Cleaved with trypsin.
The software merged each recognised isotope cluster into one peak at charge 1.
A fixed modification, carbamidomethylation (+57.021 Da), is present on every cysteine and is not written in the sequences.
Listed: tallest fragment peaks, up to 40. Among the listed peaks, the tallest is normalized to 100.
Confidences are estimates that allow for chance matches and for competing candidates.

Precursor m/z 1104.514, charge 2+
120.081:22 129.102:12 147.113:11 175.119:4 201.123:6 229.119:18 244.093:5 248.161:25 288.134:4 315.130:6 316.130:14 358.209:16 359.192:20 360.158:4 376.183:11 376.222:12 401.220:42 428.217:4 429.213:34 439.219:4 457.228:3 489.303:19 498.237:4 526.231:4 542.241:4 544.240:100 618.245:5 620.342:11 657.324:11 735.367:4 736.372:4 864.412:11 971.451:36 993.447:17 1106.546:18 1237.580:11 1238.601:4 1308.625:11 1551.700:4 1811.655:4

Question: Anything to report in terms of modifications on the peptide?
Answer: Yes, cyclisation to pyroglutamate on the N-terminus.

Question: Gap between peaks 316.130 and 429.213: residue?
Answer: It works out to 113.083, which fits leucine or isoleucine (L/I) (residue mass 113.084).

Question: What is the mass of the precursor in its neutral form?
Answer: It comes to 2207.013 Da, via (m/z − 1.00728) × 2.

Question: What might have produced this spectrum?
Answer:
1) (-17.03)-QGFLDLDQAMLEEDMLQTK	99%

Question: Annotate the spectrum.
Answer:
b5: 544.240
a4: 401.220
b9: 971.451
b4: 429.213
y2: 248.161
imm. F: 120.081
y3-NH3: 359.192
y4: 489.303
y9: 1106.546
internal-LD: 229.119
y8: 993.447
y3-H2O: 358.209
b3: 316.130
y3: 376.222
y1-H2O: 129.102
y10: 1237.580
y11: 1308.625
y1: 147.113
y7: 864.412
b6: 657.324
y5: 620.342
internal-LD-CO: 201.123
internal-DQA: 315.130
internal-DQ: 244.093
a3: 288.134
y6: 735.367
internal-DML: 360.158
y13: 1551.700
b5-H2O: 526.231
internal-LDQA: 428.217
internal-LDLD: 457.228